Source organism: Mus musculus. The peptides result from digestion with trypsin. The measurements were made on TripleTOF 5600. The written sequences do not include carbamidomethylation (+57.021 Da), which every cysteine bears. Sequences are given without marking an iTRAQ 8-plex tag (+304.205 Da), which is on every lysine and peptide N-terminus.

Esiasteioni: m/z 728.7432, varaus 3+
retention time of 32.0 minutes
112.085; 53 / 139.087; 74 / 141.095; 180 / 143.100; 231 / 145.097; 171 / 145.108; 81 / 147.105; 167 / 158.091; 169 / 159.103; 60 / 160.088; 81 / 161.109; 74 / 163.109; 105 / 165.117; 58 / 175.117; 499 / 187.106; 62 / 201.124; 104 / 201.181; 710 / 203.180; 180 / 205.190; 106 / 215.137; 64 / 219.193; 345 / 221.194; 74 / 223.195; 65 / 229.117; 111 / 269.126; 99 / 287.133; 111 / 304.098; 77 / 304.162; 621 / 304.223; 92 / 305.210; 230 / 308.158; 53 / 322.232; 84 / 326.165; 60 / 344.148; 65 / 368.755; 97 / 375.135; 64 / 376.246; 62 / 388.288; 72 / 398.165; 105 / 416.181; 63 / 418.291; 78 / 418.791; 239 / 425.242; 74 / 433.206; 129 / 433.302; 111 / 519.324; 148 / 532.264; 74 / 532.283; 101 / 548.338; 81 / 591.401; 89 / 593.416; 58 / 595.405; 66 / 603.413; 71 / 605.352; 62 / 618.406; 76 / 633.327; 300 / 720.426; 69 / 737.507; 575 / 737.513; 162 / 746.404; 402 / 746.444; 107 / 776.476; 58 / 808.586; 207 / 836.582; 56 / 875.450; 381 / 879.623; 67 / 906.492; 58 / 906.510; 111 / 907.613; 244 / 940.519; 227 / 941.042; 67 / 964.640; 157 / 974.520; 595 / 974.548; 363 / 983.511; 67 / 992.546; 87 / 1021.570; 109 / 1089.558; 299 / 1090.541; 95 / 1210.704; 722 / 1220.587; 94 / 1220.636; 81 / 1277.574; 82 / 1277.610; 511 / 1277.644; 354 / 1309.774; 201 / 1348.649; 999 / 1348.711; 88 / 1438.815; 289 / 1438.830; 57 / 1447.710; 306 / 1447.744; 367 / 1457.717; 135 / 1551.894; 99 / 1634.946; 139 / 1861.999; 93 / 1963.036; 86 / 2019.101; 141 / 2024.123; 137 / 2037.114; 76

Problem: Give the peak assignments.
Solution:
* 175.117 = y1 +R
* 304.162 = y2 +E
* 433.206 = y3 +E
* 532.264 = y4 +V
* 633.327 = y5 +T
* 746.404 = y6 +L
* 875.450 = y7 +E
* 974.520 = y8 +V
* 1089.558 = y9 +D
* 1220.587 = y10 +M
* 1277.610 = y11 +G
* 1348.649 = y12 +A
* 1447.710 = y13 +V
* 737.513 = b1 +K
* 836.582 = b2 +V
* 418.791 = b2++
* 907.613 = b3 +A
* 964.640 = b4 +G
* 548.338 = b5++ +M
* 1210.704 = b6 +D
* 1309.774 = b7 +V
* 1438.815 = b8 +E
* 1551.894 = b9 +L
* 941.042 = b12++ +TVE
* 158.091 = y1-NH3
* 287.133 = y2-NH3
* 416.181 = y3-NH3
* 308.158 = y5-H2O++
* 1634.946 = b10-H2O
* 808.586 = a2
* 879.623 = a3
* 201.124 = internal TV
* 215.137 = internal LT
* 229.117 = internal VE
* 304.098 = internal GMD
* 344.148 = internal DVE
* 375.135 = internal AGMD
* 305.210 = intact tag

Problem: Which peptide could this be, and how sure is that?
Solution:
1) KVAGMDVELTVEER (confidence 0.99)

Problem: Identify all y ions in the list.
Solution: y1, y2, y3, y4, y5, y6, y7, y8, y9, y10, y11, y12 and y13.

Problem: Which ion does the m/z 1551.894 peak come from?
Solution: The ion b9 gives the peak at m/z 1551.894; it corresponds to the first 9 residues (KVAGMDVEL), charge 1+.

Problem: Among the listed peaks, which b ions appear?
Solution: b1, b2, b3, b4, b5, b6, b7, b8, b9 and b12.

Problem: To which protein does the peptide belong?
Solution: 14-3-3 protein epsilon (Ywhae, P62259), residues 29 to 42.